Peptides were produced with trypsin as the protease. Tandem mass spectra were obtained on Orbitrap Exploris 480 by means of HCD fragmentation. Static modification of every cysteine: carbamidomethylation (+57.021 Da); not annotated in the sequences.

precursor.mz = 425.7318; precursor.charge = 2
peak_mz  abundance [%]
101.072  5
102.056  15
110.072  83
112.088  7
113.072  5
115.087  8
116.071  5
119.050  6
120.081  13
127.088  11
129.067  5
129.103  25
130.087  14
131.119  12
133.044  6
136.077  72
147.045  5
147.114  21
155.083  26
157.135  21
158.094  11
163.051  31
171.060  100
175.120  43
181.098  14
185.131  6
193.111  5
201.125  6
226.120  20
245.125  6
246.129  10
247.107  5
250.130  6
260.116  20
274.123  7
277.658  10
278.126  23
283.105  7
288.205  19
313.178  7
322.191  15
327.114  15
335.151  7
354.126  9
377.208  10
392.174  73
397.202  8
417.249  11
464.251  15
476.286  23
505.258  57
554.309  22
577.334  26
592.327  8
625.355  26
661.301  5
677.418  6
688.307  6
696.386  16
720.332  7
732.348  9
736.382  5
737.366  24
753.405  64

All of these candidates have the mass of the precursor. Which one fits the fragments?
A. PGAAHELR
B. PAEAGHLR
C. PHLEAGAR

PGAAHELR, listed as A.

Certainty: 0.99
What each peak is: imm(E) 102.056 | imm(H) 110.072 | imm(R-NH3) 112.088 | a2 127.088 | b2 155.083 | y1-NH3 158.094 | y1 175.120 | b3 226.120 | y4++ 277.658 | y2 288.205 | y5++ 313.178 | y7++ 377.208 | y3 417.249 | y4 554.309 | y6 696.386 | y7-NH3 736.382 | y7 753.405